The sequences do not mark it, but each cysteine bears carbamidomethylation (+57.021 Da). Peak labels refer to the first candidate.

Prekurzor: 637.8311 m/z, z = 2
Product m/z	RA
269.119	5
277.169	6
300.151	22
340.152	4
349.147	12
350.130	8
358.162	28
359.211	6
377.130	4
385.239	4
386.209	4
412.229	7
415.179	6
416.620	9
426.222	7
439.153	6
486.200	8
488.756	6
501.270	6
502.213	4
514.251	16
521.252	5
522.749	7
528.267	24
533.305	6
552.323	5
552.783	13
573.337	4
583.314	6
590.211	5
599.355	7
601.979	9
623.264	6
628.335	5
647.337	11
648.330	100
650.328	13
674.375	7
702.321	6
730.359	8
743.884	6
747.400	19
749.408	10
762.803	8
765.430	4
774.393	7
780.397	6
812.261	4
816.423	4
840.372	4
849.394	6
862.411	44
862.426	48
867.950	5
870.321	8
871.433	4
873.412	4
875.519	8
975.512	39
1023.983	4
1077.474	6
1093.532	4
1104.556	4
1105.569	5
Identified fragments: 533.305 [y5], 648.330 [y6], 747.400 [y7], 862.426 [y8], 975.512 [y9], 1104.556 [y10], 552.783 [y10++], 528.267 [b5], 340.152 [internal EID-H2O], 358.162 [internal EID], 1105.569 [y10 isotope]
Plausible peptides:
#1 GIEIDVN[Deamidated]GSITR | 0.98
Modified residues: deamidation on N7; Molecular formula: C53H91N15O21; Matched intensity: 42%; Backbone bonds with an ion: 6 of 11; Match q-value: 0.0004; Precursor neutral mass: 1273.648 Da

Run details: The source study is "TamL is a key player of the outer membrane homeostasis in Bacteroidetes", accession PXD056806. The sample was taken from Flavobacterium johnsoniae. The sample: medium: CYE medium. The peptides come from proteins digested with trypsin. For these measurements the instrument was timsTOF Pro.